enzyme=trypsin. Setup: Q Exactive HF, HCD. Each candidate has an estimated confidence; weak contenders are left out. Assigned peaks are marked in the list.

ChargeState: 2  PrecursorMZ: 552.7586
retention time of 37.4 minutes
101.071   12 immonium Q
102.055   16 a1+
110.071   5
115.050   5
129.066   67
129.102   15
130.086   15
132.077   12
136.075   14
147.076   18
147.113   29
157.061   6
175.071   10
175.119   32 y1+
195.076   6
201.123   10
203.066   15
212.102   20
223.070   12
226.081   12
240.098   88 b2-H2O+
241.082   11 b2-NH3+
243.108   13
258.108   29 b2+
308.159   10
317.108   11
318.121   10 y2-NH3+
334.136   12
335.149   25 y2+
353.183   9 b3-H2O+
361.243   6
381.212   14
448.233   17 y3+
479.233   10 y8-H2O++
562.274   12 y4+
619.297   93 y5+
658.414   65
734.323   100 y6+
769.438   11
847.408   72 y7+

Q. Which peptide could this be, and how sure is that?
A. EQLDGNLC[Carbamidomethyl]R
Assignment confidence: firm, 99%
Other contenders: none

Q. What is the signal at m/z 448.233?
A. You are looking at y3+ at m/z 448.233, which corresponds to the last 3 residues (LCR), charge 1+.

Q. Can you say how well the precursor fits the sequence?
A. Calculated m/z: 552.7588; error: -0.3 ppm.

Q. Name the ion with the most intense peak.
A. m/z 734.323 represents y6+, namely the last 6 residues (DGNLCR), charge 1+.

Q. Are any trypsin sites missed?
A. No site was missed.